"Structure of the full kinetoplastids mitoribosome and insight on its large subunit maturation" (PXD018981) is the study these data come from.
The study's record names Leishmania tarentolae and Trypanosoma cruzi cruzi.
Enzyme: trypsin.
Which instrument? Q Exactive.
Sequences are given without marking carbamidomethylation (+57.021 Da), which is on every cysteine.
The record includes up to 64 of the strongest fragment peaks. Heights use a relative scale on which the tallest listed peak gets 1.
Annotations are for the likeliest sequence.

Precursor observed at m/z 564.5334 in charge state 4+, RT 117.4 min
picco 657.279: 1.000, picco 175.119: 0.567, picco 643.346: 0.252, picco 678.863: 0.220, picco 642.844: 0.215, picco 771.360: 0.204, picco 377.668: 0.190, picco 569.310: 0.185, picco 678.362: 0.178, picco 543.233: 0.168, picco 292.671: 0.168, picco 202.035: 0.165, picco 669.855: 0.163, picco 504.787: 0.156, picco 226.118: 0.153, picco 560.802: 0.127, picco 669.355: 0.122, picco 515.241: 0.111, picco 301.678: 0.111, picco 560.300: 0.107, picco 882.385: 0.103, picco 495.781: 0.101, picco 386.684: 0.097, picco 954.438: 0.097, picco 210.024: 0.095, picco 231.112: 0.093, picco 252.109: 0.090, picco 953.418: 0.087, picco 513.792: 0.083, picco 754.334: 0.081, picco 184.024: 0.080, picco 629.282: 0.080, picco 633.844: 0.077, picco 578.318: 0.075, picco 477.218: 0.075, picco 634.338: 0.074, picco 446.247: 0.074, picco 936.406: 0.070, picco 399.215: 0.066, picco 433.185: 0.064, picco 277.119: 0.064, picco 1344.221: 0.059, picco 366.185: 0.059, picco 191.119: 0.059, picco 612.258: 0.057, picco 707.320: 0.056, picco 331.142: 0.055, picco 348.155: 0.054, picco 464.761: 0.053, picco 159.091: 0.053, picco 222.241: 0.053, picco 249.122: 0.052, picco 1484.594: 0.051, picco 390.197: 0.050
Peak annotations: 175.119: y1; 446.247: y3; 301.678: y4^2+; 513.792: y8^2+; 578.318: y9^2+; 543.233: b4; 657.279: b5; 754.334: b6; 377.668: b6^2+; 882.385: b7; 953.418: b8; 477.218: b8^2+; 292.671: y4-H2O^2+; 504.787: y8-H2O^2+; 569.310: y9-H2O^2+; 642.844: y10-H2O^2+; 643.346: y10-NH3^2+; 678.362: y11-H2O^2+; 678.863: y11-NH3^2+; 433.185: b7-NH3^2+; 936.406: b8-NH3; 231.112: a2; 515.241: a4; 629.282: a5; 226.118: int. PQ; 249.122: int. FE-CO; 252.109: int. HN; 277.119: int. FE; 348.155: int. AFE
Best hit: [Gln->pyro-Glu]-QFFHNPQAFEVIPDRRDR
How sure: confident, 99%
Chemical formula: C102H147N31O28
Calculated monoisotopic mass: 2254.1032 Da
Error: +0.6 ppm